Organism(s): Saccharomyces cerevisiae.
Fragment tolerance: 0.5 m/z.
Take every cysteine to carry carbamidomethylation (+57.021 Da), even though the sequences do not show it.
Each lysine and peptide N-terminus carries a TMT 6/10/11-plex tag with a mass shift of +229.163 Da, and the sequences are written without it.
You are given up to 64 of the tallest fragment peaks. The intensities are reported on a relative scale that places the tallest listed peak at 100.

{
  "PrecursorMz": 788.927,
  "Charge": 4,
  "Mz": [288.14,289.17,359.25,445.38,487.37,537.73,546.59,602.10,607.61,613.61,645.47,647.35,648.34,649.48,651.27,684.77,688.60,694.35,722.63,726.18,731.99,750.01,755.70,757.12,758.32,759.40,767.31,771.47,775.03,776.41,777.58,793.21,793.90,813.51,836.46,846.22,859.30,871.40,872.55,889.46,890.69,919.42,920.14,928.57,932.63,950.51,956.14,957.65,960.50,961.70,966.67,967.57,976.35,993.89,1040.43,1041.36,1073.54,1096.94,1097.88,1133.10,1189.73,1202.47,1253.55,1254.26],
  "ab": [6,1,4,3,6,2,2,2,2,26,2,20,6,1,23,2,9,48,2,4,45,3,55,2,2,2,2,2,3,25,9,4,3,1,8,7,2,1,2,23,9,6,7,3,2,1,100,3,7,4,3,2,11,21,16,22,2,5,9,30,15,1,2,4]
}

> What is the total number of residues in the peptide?
A total of 22 residues.

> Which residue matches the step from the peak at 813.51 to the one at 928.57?
Subtraction gives 115.06, which matches the residue mass of aspartate (D) (115.03).

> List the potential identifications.
PIMLEDYQKNFLELAIECQALR
Confidence: confident, 99%

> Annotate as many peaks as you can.
288.14 y2, 359.25 y3, 445.38 y7 2+, 487.37 y4, 647.35 y5, 648.34 y5 isotope, 731.99 y12 2+, 758.32 y6-H2O, 759.40 y6-NH3, 776.41 y6, 777.58 y6 isotope, 813.51 b5, 846.22 b10 2+, 889.46 y7, 919.42 b11 2+, 928.57 b6, 960.50 y8, 961.70 y8 isotope, 976.35 b12 2+, 1040.43 b13 2+, 1133.10 b15 2+

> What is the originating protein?
Orotate phosphoribosyltransferase 1 (URA5, P13298), residues 2 to 23.